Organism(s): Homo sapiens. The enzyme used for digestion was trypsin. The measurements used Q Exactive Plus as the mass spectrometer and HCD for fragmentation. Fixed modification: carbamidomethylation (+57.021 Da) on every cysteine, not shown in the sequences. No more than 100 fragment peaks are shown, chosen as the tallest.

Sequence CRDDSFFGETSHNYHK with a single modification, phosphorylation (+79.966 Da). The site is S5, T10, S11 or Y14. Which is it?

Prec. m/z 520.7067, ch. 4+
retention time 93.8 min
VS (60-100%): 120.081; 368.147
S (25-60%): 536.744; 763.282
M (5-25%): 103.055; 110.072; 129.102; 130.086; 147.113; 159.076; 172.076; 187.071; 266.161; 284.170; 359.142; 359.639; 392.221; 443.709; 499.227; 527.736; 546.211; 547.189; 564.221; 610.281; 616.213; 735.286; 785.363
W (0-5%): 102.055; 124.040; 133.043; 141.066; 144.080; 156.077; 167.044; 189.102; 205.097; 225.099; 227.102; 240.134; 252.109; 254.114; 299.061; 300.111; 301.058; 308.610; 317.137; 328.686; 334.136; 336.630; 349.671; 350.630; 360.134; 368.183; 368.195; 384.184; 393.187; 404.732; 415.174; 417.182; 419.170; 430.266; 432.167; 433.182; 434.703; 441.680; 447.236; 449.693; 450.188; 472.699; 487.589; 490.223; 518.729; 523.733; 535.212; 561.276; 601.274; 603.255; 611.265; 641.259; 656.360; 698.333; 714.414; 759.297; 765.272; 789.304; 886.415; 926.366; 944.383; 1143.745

site: S5 | peptide: CRDDS(+79.97)FFGETSHNYHK. The ion evidence from y7++ at 443.709, y9++ at 536.744 and y10++ at 610.281 matches a modified S5 and not a modification on T10. Localization to S5 is in line with y7++ at 443.709, y9++ at 536.744 and y10++ at 610.281; localization to S11 is not. y7++ at 443.709, y9++ at 536.744 and y10++ at 610.281 can be matched with the modification on S5, but not with it on Y14.

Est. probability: 99%
Peak labels: 147.113 = y1 +K | 284.170 = y2 +H | 447.236 = y3 +Y | 561.276 = y4 +N | 698.333 = y5 +H | 349.671 = y5++ | 785.363 = y6 +S | 393.187 = y6++ | 886.415 = y7 +T | 443.709 = y7++ | 536.744 = y9++ +GE | 610.281 = y10++ +F | 317.137 = b2 +CR | 159.076 = b2++ | 432.167 = b3 +D | 547.189 = b4 +D | 129.102 = y1-H2O | 130.086 = y1-NH3 | 266.161 = y2-H2O | 384.184 = y6-H2O++ | 434.703 = y7-H2O++ | 499.227 = y8-H2O++ | 527.736 = y9-H2O++ | 601.274 = y10-H2O++ | 300.111 = b2-NH3 | 616.213 = b5-H3PO4 | 308.610 = b5-H3PO4++ | 763.282 = b6-H3PO4 | 133.043 = a1 | 187.071 = internal-GE | 205.097 = internal-FG | 225.099 = internal-SH | 252.109 = internal-HN | 334.136 = internal-FGE | 415.174 = internal-HNY | 102.055 = imm. E | 110.072 = imm. H | 120.081 = imm. F